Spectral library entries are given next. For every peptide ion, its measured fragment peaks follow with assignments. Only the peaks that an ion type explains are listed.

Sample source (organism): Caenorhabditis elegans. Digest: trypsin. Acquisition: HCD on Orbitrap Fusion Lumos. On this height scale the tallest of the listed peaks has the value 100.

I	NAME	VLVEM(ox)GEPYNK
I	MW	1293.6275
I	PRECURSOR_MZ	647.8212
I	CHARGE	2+
# MZ	INTENSITY	Annotation
129.103	11	y1-H2O
147.113	9	y1
185.165	69	a2
201.124	10	int(VE-CO)
213.160	79	b2
229.119	15	int(VE)
261.156	22	y2
521.274	100	y4
541.748	7	y9²⁺
707.337	19	y6
790.378	15	y7-CH4SO
854.379	37	y7
919.419	32	y8-CH4SO
983.419	38	y8
1082.487	49	y9
Estimated confidence: 99%

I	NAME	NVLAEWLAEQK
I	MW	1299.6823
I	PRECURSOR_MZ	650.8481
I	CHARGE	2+
# MZ	INTENSITY	Annotation
129.103	3	y1-H2O
147.113	3	y1
157.134	4	int(LA-CO)
159.093	3	imm. W
185.129	4	int(LA)
186.125	100	a2
201.088	4	int(AE)
213.160	3	int(VL)
214.120	54	b2
257.162	6	y2-H2O
258.113	2	int(EQ)
258.146	9	y2-NH3
275.173	9	y2
309.193	3	b3-H2O
310.177	3	b3-NH3
314.173	7	int(LAE)
327.205	25	b3
386.206	14	y3-H2O
387.168	5	int(AEW)
398.243	6	b4
404.217	14	y3
475.254	30	y4
500.253	9	int(LAEW)
588.339	18	y5
713.367	3	b6
774.419	27	y6
885.446	5	y7-H2O
903.461	31	y7
957.475	3	y8-NH3
974.500	60	y8
1087.582	68	y9
Estimated confidence: 99%

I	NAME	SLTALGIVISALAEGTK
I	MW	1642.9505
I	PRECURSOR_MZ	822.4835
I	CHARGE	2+
# MZ	INTENSITY	Annotation
147.113	8	y1
173.129	23	a2
185.165	27	int(IV-CO)
201.124	25	b2
213.160	24	int(IV)
215.141	8	int(LT)
284.162	34	b3-H2O
302.171	11	b3
305.185	11	y3
343.198	14	int(TALG)
355.199	70	b4-H2O
373.207	17	b4
434.226	16	y4
468.287	14	b5-H2O
505.264	20	y5
525.305	29	b6-H2O
543.312	18	b6
618.348	16	y6
689.381	22	y7
776.417	46	y8
889.501	55	y9
988.570	77	y10
1101.665	17	y11
1158.676	100	y12
1271.763	24	y13
Estimated confidence: 99%